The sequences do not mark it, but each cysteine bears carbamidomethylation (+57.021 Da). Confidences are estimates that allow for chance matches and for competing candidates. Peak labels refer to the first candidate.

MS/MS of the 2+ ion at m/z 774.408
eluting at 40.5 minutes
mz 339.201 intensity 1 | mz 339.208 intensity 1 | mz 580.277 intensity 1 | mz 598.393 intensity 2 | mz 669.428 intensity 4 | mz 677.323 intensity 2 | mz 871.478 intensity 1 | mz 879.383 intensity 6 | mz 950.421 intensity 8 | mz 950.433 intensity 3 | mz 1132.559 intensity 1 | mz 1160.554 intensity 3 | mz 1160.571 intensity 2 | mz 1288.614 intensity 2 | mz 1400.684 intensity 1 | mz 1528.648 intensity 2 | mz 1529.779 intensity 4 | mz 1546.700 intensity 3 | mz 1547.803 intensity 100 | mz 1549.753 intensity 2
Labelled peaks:
| m/z | ion |
|---|---|
| 598.393 | y5 |
| 669.428 | y6 |
| 677.323 | b5 |
| 871.478 | y8 |
| 879.383 | b7 |
| 950.421 | b8 |
| 1132.559 | a10 |
| 1160.554 | b10 |
| 1288.614 | b11 |
| 1547.803 | parent |
ID: RIYEDSDAPLQLK
Estimated confidence: 0.90
Mods: none; Chemical formula: C68H110N18O23; Monoisotopic mass: 1546.7991 Da; Intensity explained: 86%; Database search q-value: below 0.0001; Order not fixed by the main ion series: R1-D5, S6-D7, P9-L10, L12-K13

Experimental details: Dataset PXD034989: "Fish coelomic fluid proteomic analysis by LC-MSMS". Proteolytic enzyme: trypsin. The experiment used timsTOF Pro as its mass spectrometer.